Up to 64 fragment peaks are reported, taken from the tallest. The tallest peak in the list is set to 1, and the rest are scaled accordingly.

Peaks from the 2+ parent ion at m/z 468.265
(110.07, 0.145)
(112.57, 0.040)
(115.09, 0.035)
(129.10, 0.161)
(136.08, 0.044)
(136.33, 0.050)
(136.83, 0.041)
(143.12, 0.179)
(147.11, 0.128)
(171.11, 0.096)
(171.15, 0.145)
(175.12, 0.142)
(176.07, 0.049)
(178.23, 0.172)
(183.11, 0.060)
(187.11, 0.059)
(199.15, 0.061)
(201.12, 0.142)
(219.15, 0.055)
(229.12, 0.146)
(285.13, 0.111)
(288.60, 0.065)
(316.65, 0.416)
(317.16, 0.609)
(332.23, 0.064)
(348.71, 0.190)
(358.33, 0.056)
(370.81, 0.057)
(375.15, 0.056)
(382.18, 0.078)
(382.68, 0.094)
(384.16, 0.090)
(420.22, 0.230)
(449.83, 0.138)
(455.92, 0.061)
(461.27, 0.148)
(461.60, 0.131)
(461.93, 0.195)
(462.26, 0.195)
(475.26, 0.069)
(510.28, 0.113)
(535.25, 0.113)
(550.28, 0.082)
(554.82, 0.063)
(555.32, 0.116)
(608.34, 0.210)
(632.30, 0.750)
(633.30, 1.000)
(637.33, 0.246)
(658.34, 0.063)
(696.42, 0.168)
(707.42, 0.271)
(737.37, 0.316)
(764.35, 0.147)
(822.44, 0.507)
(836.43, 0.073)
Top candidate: IDVFEKGK, 99%
Modified residues: none | Formula: C43H70N10O13 | Theoretical neutral mass: 934.5124 Da | Backbone bonds with an ion: 6 of 7 | Observed mass: 934.515 Da | Order taken from the database: K6-G7
Ions assigned: [(822.44, "y7"), (707.42, "y6"), (608.34, "y5"), (129.10, "y1-H2O"), (461.27, "y4"), (229.12, "b2"), (201.12, "a2"), (147.11, "y1"), (475.26, "b4"), (332.23, "y3"), (187.11, "y2-NH3")]

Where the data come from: Enzyme: trypsin. Recorded with HCD fragmentation (instrument: Orbitrap Fusion Lumos).